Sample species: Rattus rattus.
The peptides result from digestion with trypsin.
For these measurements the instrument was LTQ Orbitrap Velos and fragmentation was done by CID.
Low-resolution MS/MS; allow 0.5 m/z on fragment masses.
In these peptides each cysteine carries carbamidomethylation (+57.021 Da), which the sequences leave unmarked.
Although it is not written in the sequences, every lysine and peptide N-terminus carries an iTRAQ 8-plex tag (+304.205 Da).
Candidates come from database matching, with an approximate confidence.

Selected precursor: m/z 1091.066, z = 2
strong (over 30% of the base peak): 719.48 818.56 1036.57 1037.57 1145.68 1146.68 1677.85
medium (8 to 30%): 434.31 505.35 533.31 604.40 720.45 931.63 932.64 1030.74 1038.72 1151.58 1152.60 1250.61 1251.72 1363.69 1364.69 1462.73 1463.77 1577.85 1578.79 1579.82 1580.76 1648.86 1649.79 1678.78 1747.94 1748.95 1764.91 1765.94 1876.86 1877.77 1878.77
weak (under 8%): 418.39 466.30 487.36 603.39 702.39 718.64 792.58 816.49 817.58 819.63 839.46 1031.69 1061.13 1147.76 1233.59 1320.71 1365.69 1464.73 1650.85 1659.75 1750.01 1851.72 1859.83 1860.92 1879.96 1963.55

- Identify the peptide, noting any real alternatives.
  EVADVLVDGYNVHYGAR
Reliability: confident, 99%

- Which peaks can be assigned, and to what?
  466.30: y4
603.39: y5
702.39: y6
816.49: y7
1036.57: y9
1151.58: y10
1250.61: y11
1363.69: y12
1462.73: y13
1577.85: y14
1648.86: y15
1747.94: y16
434.31: b1
533.31: b2
604.40: b3
719.48: b4
818.56: b5
931.63: b6
1030.74: b7
1145.68: b8
1578.79: b12
1233.59: y11-NH3
505.35: a2
720.45: b4 13C
819.63: b5 13C
932.64: b6 13C
1031.69: b7 13C
1037.57: y9 13C
1146.68: b8 13C
1152.60: y10 13C
1251.72: y11 13C
1463.77: y13 13C
1579.82: b12 13C
1649.79: y15 13C
1748.95: y16 13C

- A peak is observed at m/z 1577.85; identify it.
  The m/z 1577.85 peak is y14, meaning the last 14 residues (DVLVDGYNVHYGAR), charge 1+.

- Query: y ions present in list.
  y4, y5, y6, y7, y9, y10, y11, y12, y13, y14, y15 and y16.

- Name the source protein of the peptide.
  RCG39494, isoform CRA_b (rCG_39494, A6I6V5, Rattus norvegicus), residues 403 to 419; number of other genes with the same peptide: 1.

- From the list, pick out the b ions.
  b1, b2, b3, b4, b5, b6, b7, b8 and b12.